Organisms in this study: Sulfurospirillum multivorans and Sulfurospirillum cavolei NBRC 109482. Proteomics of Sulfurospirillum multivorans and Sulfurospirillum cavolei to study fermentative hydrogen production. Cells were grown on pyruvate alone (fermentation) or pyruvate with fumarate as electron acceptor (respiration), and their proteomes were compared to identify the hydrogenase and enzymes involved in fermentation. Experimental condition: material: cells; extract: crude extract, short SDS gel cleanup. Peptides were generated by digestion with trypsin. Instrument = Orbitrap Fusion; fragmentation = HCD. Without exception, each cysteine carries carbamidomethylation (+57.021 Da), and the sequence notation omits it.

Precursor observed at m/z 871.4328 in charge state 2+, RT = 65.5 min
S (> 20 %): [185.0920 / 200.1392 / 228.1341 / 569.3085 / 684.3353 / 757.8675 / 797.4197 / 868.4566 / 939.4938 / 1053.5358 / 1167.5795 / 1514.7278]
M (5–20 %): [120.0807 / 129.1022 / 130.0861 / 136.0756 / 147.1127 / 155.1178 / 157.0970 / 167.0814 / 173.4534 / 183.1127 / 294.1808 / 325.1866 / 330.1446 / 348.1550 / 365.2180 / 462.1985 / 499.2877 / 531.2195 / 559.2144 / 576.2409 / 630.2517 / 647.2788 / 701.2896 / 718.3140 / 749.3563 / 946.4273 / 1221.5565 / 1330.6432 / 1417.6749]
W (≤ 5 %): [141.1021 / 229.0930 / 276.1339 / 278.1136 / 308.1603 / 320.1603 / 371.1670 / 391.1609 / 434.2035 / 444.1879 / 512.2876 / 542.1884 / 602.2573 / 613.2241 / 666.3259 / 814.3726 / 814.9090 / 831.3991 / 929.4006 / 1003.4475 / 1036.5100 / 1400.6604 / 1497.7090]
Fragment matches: immonium F = 120.0807; y1-H2O = 129.1022; y1-NH3 = 130.0861; immonium Y = 136.0756; y1 = 147.1127; PS-CO internal = 157.0970; PS-H2O internal = 167.0814; PS internal = 185.0920; a2 = 200.1392; b2 = 228.1341; NN internal = 229.0930; GFA internal = 276.1339; YN internal = 278.1136; y2 = 294.1808; b3-NH3 = 308.1603; b3 = 325.1866; PSY-H2O internal = 330.1446; PSY internal = 348.1550; y3 = 365.2180; NNAA internal = 371.1670; DGFA internal = 391.1609; PSYN internal = 462.1985; y4 = 512.2876; y5 = 569.3085; PSYNN internal = 576.2409; PSYNNA internal = 647.2788; y6-H2O = 666.3259; y6 = 684.3353; y14-NH3 2+ = 749.3563; y14 2+ = 757.8675; y7 = 797.4197; y8 = 868.4566; y9 = 939.4938; y10-NH3 = 1036.5100; y10 = 1053.5358; y11 = 1167.5795; y12 = 1330.6432; y13-NH3 = 1400.6604; y13 = 1417.6749; y14-NH3 = 1497.7090; y14 = 1514.7278
Rank 1: NLPSYNNAALDGFAFK
Certainty: almost certain, 99%
Not ruled out: none close
Formula: C80H116N20O24; Precursor mass error: +2.2 ppm; Share of listed intensity explained: 84%; Backbone bonds with an ion: 14 of 15; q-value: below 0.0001; Protein: Molybdopterin molybdenumtransferase (moeA2, A0AA86ALK5); Position in protein: 48-63; Organism: Sulfurospirillum multivorans; Observed mass: 1740.851 Da